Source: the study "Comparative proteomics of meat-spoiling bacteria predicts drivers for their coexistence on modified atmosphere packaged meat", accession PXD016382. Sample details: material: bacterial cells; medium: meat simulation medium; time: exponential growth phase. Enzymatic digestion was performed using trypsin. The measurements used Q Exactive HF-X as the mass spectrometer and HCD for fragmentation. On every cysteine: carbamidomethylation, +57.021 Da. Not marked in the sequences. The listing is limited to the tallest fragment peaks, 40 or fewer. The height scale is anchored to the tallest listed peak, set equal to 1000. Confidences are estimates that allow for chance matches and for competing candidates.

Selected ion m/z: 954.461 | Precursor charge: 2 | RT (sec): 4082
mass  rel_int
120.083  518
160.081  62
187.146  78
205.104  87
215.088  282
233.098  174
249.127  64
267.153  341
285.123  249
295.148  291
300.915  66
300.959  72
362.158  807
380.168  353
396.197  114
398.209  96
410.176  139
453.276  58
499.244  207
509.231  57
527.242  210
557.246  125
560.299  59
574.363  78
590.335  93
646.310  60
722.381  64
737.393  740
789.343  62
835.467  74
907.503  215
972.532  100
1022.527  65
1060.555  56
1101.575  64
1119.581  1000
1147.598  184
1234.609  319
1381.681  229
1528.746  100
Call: MTFFFDPDGLPLELHE
Confidence in the match: 99%
Modifications: none | Chemical formula: C90H126N18O26S | Calculated monoisotopic mass: 1906.8811 Da | Bonds covered: 10 of 15 | Neutral mass: 1906.907 Da | Residues whose order the peaks leave open: M1-T2, G9-L10, P11-E13, H15-E16
Peak labels: [(285.123, "y2"), (398.209, "y3"), (737.393, "y6"), (907.503, "y8"), (1022.527, "y9"), (1119.581, "y10"), (560.299, "y10^2+"), (1234.609, "y11"), (1381.681, "y12"), (1528.746, "y13"), (233.098, "b2"), (380.168, "b3"), (527.242, "b4"), (789.343, "b6"), (1101.575, "y10-18"), (215.088, "b2-18"), (362.158, "b3-18"), (509.231, "b4-18"), (205.104, "a2"), (499.244, "a4"), (249.127, "int(TF)"), (267.153, "int(FF-28)"), (295.148, "int(FF)"), (396.197, "int(TFF)"), (410.176, "int(FFD)"), (453.276, "int(LPLE)"), (557.246, "int(FFFD)"), (590.335, "int(PLELH)"), (120.083, "F immonium")]